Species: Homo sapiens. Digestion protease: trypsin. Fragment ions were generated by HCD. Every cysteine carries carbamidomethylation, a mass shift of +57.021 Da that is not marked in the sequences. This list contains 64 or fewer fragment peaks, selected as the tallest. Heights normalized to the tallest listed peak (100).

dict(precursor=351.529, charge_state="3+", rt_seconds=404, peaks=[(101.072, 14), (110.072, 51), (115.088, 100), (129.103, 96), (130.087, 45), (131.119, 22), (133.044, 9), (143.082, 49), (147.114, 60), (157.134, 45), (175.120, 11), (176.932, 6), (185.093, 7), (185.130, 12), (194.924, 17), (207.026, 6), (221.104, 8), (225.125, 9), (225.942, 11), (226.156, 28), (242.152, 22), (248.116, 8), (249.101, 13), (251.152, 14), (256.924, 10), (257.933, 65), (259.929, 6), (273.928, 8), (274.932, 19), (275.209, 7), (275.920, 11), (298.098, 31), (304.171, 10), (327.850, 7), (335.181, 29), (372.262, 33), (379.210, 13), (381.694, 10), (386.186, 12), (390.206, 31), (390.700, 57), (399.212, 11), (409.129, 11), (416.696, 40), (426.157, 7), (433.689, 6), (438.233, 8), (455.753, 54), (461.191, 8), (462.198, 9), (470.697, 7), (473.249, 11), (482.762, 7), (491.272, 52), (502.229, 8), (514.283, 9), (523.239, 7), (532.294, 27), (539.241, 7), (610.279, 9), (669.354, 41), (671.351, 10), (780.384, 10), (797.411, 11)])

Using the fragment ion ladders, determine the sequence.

With m/z 351.529 and charge 3+, the precursor has a neutral mass of 1051.565 Da.

For the y series, read from the C-terminus and start from water plus a proton (19.018):
y1 147.114: +128.096 = K
y2 275.209: +128.095 = K
y3 372.262: +97.053 = P
y4 532.294: +160.032 = C(+57.02)
y5 669.354: +137.060 = H
y6 797.411: +128.057 = Q
What remains between the final y ion and the whole peptide (MH+)? 255.16 = a gap that could be R + V

Together the steps give [gap 255.16]QHCPKK, with each open stretch written as its mass.

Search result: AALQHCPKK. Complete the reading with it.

AAL weighs 255.158, for the gap of 255.16.
The peptide's calculated mass is 1051.560 Da.

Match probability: 99%
Interpreted peaks: a2 at 115.088, y1-H2O at 129.103, y1 at 147.114, y6-NH3^2 at 390.700, y7^2 at 455.753, y8^2 at 491.272, imm(H) at 110.072, b2 at 143.082, y1-NH3 at 130.087, internal-AL-CO at 157.134, y5 at 669.354, y3 at 372.262, internal-HC at 298.098, y5^2 at 335.181, internal-PK at 226.156, y4 at 532.294, internal-LQ at 242.152, imm(Q) at 101.072, internal-LQH at 379.210, internal-AL at 185.130, internal-CPK at 386.186, y6^2 at 399.212, y6 at 797.411, y6-NH3 at 780.384, y7^3 at 304.171, imm(C(cam)) at 133.044, y4-H2O at 514.283, internal-LQHC at 539.241, y2 at 275.209, y8^3 at 327.850, internal-QHC at 426.157, y8-NH3^2 at 482.762